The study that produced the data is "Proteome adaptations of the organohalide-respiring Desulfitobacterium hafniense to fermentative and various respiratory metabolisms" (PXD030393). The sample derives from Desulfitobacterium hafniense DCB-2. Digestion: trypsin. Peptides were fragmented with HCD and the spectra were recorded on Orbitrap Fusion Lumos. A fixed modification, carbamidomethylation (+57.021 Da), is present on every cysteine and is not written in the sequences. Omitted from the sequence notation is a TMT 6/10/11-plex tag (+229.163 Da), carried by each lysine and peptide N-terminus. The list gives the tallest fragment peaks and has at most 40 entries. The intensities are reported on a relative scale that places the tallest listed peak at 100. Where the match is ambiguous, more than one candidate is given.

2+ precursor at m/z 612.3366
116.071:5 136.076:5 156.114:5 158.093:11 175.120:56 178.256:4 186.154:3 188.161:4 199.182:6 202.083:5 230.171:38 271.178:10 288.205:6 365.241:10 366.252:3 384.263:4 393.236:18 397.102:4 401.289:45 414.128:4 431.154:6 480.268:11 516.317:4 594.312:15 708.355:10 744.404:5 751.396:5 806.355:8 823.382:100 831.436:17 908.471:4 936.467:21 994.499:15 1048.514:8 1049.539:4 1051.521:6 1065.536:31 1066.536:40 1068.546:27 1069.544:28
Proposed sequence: YSNNDLLR
Estimated probability: 99%
Alternatives: none found
PTMs: only the fixed ones; Formula: C50[13C]4H87N14[15N]O17; Calculated monoisotopic mass: 1222.6509 Da; Error: +6.3 ppm; Protein match: Transcriptional regulator, MerR family (Dhaf_4233, B8FUH0); Residues: 45-52; Neutral mass: 1222.659 Da
What each peak is:
116.071 5 unassigned
136.076 5 imm(Y)
156.114 5 unassigned
158.093 11 y1-NH3
175.120 56 y1
178.256 4 unassigned
186.154 3 unassigned
188.161 4 unassigned
199.182 6 unassigned
202.083 5 internal SN
230.171 38 cleaved tag
271.178 10 y2-NH3
288.205 6 y2
365.241 10 a1
366.252 3 unassigned
384.263 4 y3-NH3
393.236 18 b1
397.102 4 unassigned
401.289 45 y3
414.128 4 unassigned
431.154 6 internal SNND
480.268 11 b2
516.317 4 y4
594.312 15 b3
708.355 10 b4
744.404 5 y6
751.396 5 unassigned
806.355 8 b5-NH3
823.382 100 b5
831.436 17 y7
908.471 4 a6
936.467 21 b6
994.499 15 unassigned
1048.514 8 unassigned
1049.539 4 unassigned
1051.521 6 unassigned
1065.536 31 unassigned
1066.536 40 unassigned
1068.546 27 unassigned
1069.544 28 unassigned